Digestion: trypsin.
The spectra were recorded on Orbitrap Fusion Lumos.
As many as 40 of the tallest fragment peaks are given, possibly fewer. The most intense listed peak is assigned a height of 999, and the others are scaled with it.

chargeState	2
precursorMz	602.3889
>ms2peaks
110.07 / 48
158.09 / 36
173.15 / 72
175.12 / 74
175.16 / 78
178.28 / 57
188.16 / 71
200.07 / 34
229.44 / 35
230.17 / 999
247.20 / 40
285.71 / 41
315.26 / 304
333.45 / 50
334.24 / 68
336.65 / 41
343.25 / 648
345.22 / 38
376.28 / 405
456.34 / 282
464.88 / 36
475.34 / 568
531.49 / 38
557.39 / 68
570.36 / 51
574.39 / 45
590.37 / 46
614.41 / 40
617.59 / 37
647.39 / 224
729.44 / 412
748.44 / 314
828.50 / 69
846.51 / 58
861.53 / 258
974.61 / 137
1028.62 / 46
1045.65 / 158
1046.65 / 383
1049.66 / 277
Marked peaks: 230.17 -> cleaved tag, 315.26 -> a1, 343.25 -> b1, 376.28 -> y1, 456.34 -> b2, 475.34 -> y2, 557.39 -> b3, 590.37 -> y3, 614.41 -> b4, 647.39 -> y4, 729.44 -> b5, 748.44 -> y5, 828.50 -> b6, 861.53 -> y6
Proposed sequence: [TMT6plex]-LITGDVK[TMT6plex] - 99%
Molecular formula: C49[13C]8H100N10[15N]2O15 | Calculated mass: 1202.7640 Da | Mass error: -0.6 ppm | Intensity explained: 69% | Backbone bonds with an ion: 6 of 6 | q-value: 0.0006 | Neutral mass: 1202.763 Da | Residues whose order the peaks leave open: none